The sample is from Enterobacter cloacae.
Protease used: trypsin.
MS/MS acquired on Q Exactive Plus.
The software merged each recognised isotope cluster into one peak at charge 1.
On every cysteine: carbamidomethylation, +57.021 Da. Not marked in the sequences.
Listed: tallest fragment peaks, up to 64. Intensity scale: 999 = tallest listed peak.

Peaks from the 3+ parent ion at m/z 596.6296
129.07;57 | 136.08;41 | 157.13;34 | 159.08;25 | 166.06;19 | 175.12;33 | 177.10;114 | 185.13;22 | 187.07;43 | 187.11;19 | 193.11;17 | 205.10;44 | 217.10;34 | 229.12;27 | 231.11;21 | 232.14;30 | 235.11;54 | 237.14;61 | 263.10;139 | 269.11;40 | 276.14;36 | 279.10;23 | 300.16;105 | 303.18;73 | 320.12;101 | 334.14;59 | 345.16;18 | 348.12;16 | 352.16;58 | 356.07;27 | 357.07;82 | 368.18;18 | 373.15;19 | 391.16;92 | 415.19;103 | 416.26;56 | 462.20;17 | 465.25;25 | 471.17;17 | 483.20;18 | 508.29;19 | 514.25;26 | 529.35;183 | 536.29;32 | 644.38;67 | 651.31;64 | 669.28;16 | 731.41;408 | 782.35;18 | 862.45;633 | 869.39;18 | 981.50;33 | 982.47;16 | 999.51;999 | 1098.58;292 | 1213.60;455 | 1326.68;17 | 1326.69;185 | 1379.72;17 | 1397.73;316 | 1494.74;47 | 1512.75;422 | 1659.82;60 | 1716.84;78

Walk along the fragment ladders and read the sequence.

For precursor m/z 596.6296 and charge 3+: neutral mass 1786.867 Da.

From the C-terminus, the y series, with water plus one proton (19.018) as its origin:
y1 175.12: +156.10 = R
y2 232.14: +57.02 = G
y3 303.18: +71.04 = A
y4 416.26: +113.08 = L/I
y5 529.35: +113.09 = L/I
y6 644.38: +115.03 = D
y7 731.41: +87.03 = S
y8 862.45: +131.04 = M
y9 999.51: +137.06 = H
y10 1098.58: +99.07 = V
y11 1213.60: +115.02 = D
y12 1326.69: +113.09 = L/I
y13 1397.73: +71.04 = A
y14 1512.75: +115.02 = D
y15 1659.82: +147.07 = F
y16 1716.84: +57.02 = G
Subtract the last y ion from the whole peptide (MH+): 71.03 = A

In the b series, reading runs from the N-terminus and begins at a proton (1.007):
b ion 129.07: +128.06 = possibly Q, or A + G (order not shown)
b ion 276.14: +147.07 = F
b ion 391.16: +115.02 = D
b ion 462.20: +71.04 = A

Assigned peptide AGFDAIDVHMSDLLAGR, theoretical mass 1786.867 Da. Caveat: nothing in these steps tells L from I.

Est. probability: 0.99
Labelled peaks: b2+ 129.07; int(AI-CO) 157.13; int(DA-CO) 159.08; y1+ 175.12; int(GF-CO) 177.10; int(AI) 185.13; int(DA) 187.07; int(GF) 205.10; int(ID) 229.12; y2+ 232.14; int(FD-CO) 235.11; int(VH) 237.14; int(FD) 263.10; int(HM) 269.11; b3+ 276.14; int(DAI) 300.16; y3+ 303.18; int(GFD) 320.12; int(FDA) 334.14; int(DVH) 352.16; int(VHM) 368.18; b4-H2O+ 373.15; b4+ 391.16; int(DAID) 415.19; y4+ 416.26; b5+ 462.20; int(IDVH) 465.25; int(HMSD) 471.17; int(DVHM) 483.20; y5+ 529.35; y6+ 644.38; y7+ 731.41; y8+ 862.45; y9-H2O+ 981.50; y9-NH3+ 982.47; y9+ 999.51; y10+ 1098.58; y11+ 1213.60; y12+ 1326.69; y13-H2O+ 1379.72; y13+ 1397.73; y14-H2O+ 1494.74; y14+ 1512.75; y15+ 1659.82; y16+ 1716.84